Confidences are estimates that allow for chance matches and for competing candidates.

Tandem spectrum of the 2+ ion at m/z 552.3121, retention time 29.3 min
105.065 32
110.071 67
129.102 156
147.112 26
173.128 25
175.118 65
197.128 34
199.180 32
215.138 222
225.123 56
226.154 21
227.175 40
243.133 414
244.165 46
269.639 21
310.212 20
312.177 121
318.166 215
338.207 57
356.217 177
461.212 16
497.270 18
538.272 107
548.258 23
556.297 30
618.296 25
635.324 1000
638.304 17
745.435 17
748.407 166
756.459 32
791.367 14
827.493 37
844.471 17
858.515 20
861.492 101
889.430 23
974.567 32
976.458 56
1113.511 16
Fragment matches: 635.324: y5, 243.133: b2, 215.138: a2, 318.166: y5^2, 356.217: b3, 748.407: y6, 312.177: y2, 538.272: y4, 861.492: y7, 110.071: immonium H, 175.118: y1, 338.207: b3-18, 225.123: b2-18, 227.175: int. LL, 199.180: int. LL-28, 974.567: y8, 618.296: y5-17, 269.639: y4^2, 844.471: y7-17, 461.212: int. PPEH
Rank 1: ELLLPPEHR
ID confidence: confident, 99%
Mass error: -3.5 ppm
Intensity explained: 82%
Backbone bonds with an ion: 7 of 8
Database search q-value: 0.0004
From protein: NADH-quinone oxidoreductase subunit D (nuoD, A5FKI7)
Order taken from the database: P6-E7

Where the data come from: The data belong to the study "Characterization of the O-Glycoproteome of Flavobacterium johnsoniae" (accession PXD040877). The specimen is from Flavobacterium johnsoniae UW101. Conditions of this sample: strain: UW101; extract: SDS-PAGE gel bands, trypsin digest. The protein sample was treated with trypsin for digestion. Acquired on Orbitrap Fusion Lumos.